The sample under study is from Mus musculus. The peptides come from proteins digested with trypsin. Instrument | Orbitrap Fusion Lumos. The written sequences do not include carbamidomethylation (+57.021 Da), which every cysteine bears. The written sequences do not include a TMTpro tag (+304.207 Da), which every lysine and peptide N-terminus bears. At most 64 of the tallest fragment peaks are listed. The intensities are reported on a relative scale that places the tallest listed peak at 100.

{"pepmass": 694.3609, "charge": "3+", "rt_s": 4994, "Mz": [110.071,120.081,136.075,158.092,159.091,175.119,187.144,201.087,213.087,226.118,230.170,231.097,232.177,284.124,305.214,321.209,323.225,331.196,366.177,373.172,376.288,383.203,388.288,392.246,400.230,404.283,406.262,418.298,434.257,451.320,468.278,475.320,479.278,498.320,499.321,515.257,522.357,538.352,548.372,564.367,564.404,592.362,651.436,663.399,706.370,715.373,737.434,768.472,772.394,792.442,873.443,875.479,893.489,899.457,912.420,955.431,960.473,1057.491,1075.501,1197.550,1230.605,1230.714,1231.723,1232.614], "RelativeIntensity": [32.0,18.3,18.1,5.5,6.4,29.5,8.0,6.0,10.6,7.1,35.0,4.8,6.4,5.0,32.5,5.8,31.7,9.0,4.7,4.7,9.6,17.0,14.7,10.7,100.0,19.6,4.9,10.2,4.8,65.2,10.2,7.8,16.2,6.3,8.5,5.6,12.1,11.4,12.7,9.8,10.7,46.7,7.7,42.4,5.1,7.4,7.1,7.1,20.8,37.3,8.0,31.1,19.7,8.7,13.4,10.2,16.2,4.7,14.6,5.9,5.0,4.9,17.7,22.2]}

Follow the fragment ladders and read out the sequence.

The 3+ precursor at m/z 694.3609 corresponds to a neutral mass of 2080.061 Da.

From the C-terminus, the y series, with water plus one proton (19.018) as its origin:
y1 175.119: +156.101 = R
y3 400.230: +225.111 = perhaps P + Q (order unknown)
y4 515.257: +115.027 = D
y6 715.373: +200.116 = perhaps L/I + S, or T + V (order unknown)
y7 772.394: +57.021 = G
y8 873.443: +101.049 = T
y9 960.473: +87.030 = S
y10 1075.501: +115.028 = D
The whole peptide (MH+) lies 1005.57 above the last y ion, matching an unread stretch

Here is the b series, read from the N-terminus and starting from a proton (1.007):
b1 392.246: +391.239 = S with the terminal +304.21
b2 479.278: +87.032 = S
b3 592.362: +113.084 = L/I
b4 663.399: +71.037 = A
b5 792.442: +129.043 = E
b6 893.489: +101.047 = T

Between the cleavages of b 893.489 and y 1075.501, by the precursor mass: 113.09 = L/I

Combined: SSLAETLDSTG<200.116>D<225.111>R. These steps give only the mass of each gap. Leu and Ile weigh the same, so both are written L.

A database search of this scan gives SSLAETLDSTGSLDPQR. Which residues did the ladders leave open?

200.116 = SL (calculated 200.116)
225.111 = PQ (calculated 225.111)
The peptide's calculated mass is 2080.061 Da.

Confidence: 99%
Fragment matches: 158.092 -> y1-NH3 | 175.119 -> y1 | 201.087 -> int AE | 213.087 -> int DP | 226.118 -> int PQ | 231.097 -> int ET | 305.214 -> tag ion | 373.172 -> int GSLD | 383.203 -> y3-NH3 | 392.246 -> b1 | 400.230 -> y3 | 479.278 -> b2 | 515.257 -> y4 | 564.367 -> a3 | 592.362 -> b3 | 663.399 -> b4 | 715.373 -> y6 | 772.394 -> y7 | 792.442 -> b5 | 873.443 -> y8 | 875.479 -> b6-H2O | 893.489 -> b6 | 960.473 -> y9 | 1057.491 -> y10-H2O | 1075.501 -> y10